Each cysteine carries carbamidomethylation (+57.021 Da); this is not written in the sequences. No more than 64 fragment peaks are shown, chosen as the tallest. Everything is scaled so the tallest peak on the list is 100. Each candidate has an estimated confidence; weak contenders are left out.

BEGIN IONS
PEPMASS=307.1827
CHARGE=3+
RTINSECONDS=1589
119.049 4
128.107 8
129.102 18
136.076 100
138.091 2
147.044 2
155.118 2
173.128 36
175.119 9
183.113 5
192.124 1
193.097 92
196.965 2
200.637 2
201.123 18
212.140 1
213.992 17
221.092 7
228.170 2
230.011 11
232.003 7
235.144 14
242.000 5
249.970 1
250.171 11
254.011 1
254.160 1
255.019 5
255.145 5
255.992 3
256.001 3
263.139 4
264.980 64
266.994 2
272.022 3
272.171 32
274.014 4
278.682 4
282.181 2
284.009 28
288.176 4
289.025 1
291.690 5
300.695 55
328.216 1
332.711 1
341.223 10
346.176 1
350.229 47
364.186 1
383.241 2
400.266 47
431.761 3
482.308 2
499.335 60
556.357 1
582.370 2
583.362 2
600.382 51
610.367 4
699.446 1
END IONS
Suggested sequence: GYVTVKPR - 99%
PTMs: none
Elemental formula: C42H70N12O11
Theoretical neutral mass: 918.5287 Da
Share of listed intensity explained: 75%
Bonds covered: 7 of 7
Measured neutral mass: 918.526 Da
Peak labels: 175.119 (y1+) | 272.171 (y2+) | 400.266 (y3+) | 200.637 (y3++) | 499.335 (y4+) | 250.171 (y4++) | 600.382 (y5+) | 300.695 (y5++) | 699.446 (y6+) | 350.229 (y6++) | 431.761 (y7++) | 288.176 (y7+++) | 221.092 (b2+) | 254.160 (y2-H2O+) | 255.145 (y2-NH3+) | 383.241 (y3-NH3+) | 192.124 (y3-NH3++) | 482.308 (y4-NH3+) | 582.370 (y5-H2O+) | 291.690 (y5-H2O++) | 341.223 (y6-H2O++) | 193.097 (a2+) | 173.128 (int. VT-CO) | 183.113 (int. VT-H2O) | 201.123 (int. VT) | 228.170 (int. VK) | 235.144 (int. YV-CO) | 263.139 (int. YV) | 346.176 (int. YVT-H2O) | 364.186 (int. YVT) | 136.076 (imm. Y)

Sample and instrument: Sampled organism(s): Homo sapiens. Fragmented using HCD.